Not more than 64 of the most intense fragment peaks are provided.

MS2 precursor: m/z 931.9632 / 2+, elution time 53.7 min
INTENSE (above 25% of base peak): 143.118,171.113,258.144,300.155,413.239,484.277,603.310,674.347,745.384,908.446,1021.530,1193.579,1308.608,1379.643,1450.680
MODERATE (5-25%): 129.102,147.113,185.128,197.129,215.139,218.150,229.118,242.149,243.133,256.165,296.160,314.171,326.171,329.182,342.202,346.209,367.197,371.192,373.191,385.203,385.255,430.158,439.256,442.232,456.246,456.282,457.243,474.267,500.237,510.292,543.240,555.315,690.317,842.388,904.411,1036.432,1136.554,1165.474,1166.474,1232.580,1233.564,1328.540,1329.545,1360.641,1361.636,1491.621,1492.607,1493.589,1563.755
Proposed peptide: AVELAADGDLYAAEQQAK
Match confidence: 99%
Competing matches: none found
Elemental formula: C80H127N21O30; Error: +3.3 ppm; Bonds covered: 16 of 17; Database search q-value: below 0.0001; Protein: SPFH domain, Band 7 family protein (Pden_0057, A1AY30); Position in protein: 205-222
Interpreted peaks: 129.10 -> y1-H2O, 143.12 -> a2, 147.11 -> y1, 171.11 -> b2, 185.13 -> internal-LA, 215.14 -> internal-EL-CO, 218.15 -> y2, 229.12 -> internal-VE, 243.13 -> internal-EL, 256.17 -> internal-LAA, 296.16 -> internal-ELA-H2O, 300.16 -> b3, 314.17 -> internal-ELA, 329.18 -> y3-NH3, 342.20 -> internal-VEL, 346.21 -> y3, 371.19 -> internal-LAAD, 413.24 -> b4, 456.28 -> a5, 457.24 -> y4-NH3, 474.27 -> y4, 484.28 -> b5, 555.32 -> b6, 603.31 -> y5, 674.35 -> y6, 745.38 -> y7, 842.39 -> b9, 908.45 -> y8, 1021.53 -> y9, 1136.55 -> y10, 1193.58 -> y11, 1308.61 -> y12, 1361.64 -> y13-H2O, 1379.64 -> y13, 1450.68 -> y14, 1563.76 -> y15

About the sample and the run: Taxonomy: Paracoccus denitrificans SD1. Conditions of this sample: material: cells. Proteins were digested with trypsin. Which instrument and fragmentation? Orbitrap Exploris 480 and HCD.